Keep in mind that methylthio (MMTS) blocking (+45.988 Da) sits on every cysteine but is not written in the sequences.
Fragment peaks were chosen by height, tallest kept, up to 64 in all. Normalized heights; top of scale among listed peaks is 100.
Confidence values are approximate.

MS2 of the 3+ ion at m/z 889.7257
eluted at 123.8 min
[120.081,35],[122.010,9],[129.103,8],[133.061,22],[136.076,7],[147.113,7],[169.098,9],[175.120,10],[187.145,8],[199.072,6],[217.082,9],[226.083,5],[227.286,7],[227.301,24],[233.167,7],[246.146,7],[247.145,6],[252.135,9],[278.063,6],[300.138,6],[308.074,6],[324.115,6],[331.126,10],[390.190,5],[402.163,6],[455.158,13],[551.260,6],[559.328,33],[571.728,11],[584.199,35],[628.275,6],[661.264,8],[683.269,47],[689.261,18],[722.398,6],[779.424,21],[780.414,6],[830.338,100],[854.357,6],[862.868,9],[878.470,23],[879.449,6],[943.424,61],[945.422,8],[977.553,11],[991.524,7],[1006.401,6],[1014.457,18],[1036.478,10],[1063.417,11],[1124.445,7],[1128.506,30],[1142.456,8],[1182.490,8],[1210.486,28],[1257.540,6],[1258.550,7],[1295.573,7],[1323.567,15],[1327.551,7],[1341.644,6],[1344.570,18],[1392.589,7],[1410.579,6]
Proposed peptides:
1. GCTMLHPGYGFLSENALFVEMCR (prob. 90%)
Mods: only the fixed ones; Elemental formula: C115H175N29O32S6; Calculated mass: 2666.1282 Da; Precursor error: +10.1 ppm; Explained intensity: 64%; Observed mass: 2666.155 Da; Stretches of unproven order: G1-T3, M4-H6, P7-Y9
Matched peaks: y1 175.12, y2 324.12, y3 455.16, y4 584.20, y5 683.27, y6 830.34, y7 943.42, y8 1014.46, y9 1128.51, y10 1257.54, y11 1344.57, b3 308.07, b6 689.26, b9 1006.40, b10 1063.42, b11 1210.49, b12 1323.57, b16^2 862.87, y11-NH3 1327.55, b13-H2O 1392.59, b16-NH3^2 854.36, a6 661.26, a11 1182.49, a12 1295.57, int. SE-H2O 199.07, int. SE 217.08, int. FV 247.15, int. SEN 331.13, int. SENA 402.16, immonium F 120.08, immonium Y 136.08, y10 isotope 1258.55

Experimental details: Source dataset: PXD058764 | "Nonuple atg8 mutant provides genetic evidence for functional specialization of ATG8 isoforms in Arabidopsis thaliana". Origin (species): Arabidopsis thaliana. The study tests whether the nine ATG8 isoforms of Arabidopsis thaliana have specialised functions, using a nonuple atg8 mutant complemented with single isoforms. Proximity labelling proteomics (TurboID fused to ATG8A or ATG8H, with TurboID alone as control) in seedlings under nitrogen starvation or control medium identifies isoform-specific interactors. Experimental condition: strain: Col-0; material: seedlings, 7-day-old; extract: streptavidin pull-down of biotinylated proteins, on-bead trypsin digest. Proteolytic enzyme: trypsin. Spectra were acquired by HCD fragmentation; the instrument was Orbitrap Exploris 480.